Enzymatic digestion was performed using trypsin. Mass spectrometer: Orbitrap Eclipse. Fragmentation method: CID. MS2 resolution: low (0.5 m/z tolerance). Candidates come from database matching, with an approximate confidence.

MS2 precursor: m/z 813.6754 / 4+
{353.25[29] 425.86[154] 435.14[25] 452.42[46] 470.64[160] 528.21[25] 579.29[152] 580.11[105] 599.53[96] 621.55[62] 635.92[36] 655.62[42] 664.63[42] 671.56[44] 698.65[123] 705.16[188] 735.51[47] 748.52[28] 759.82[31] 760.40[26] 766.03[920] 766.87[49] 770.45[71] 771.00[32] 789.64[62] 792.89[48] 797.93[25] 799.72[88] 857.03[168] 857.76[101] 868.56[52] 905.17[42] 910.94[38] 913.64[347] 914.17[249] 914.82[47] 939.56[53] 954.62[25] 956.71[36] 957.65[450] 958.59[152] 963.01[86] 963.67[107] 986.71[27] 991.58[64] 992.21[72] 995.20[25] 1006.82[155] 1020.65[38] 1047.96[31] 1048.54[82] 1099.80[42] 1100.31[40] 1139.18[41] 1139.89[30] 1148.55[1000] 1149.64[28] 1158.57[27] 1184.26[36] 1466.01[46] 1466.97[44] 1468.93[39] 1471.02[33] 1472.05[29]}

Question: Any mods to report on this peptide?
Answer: Yes. Present: a TMTpro tag on the N-terminus.

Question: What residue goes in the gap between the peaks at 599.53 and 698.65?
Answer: Measured gap 99.12 versus residue mass 99.07: a match to valine (V).

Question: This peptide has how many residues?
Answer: The peptide has 26 residues.

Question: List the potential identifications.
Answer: [TMTpro]-FFVTSAPWSVIDQQAIHPELNGATYR (prob. 99%)

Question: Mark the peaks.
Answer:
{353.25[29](unknown) 425.86[154](unknown) 435.14[25](unknown) 452.42[46](b1) 470.64[160](unknown) 528.21[25](unknown) 579.29[152](y10^2) 580.11[105](unknown) 599.53[96](b2) 621.55[62](unknown) 635.92[36](unknown) 655.62[42](unknown) 664.63[42](unknown) 671.56[44](unknown) 698.65[123](b3) 705.16[188](unknown) 735.51[47](y13^2) 748.52[28](unknown) 759.82[31](unknown) 760.40[26](unknown) 766.03[920](y20^3) 766.87[49](unknown) 770.45[71](unknown) 771.00[32](unknown) 789.64[62](unknown) 792.89[48](unknown) 797.93[25](unknown) 799.72[88](b4 or y14^2) 857.03[168](y15^2) 857.76[101](unknown) 868.56[52](b5-18) 905.17[42](unknown) 910.94[38](unknown) 913.64[347](y16^2) 914.17[249](unknown) 914.82[47](unknown) 939.56[53](unknown) 954.62[25](unknown) 956.71[36](unknown) 957.65[450](b6) 958.59[152](b6 M+1) 963.01[86](y17^2) 963.67[107](unknown) 986.71[27](unknown) 991.58[64](unknown) 992.21[72](unknown) 995.20[25](unknown) 1006.82[155](y18^2) 1020.65[38](y9) 1047.96[31](unknown) 1048.54[82](b16^2) 1099.80[42](y19^2) 1100.31[40](unknown) 1139.18[41](unknown) 1139.89[30](unknown) 1148.55[1000](y20^2) 1149.64[28](unknown) 1158.57[27](unknown) 1184.26[36](unknown) 1466.01[46](unknown) 1466.97[44](unknown) 1468.93[39](unknown) 1471.02[33](unknown) 1472.05[29](unknown)}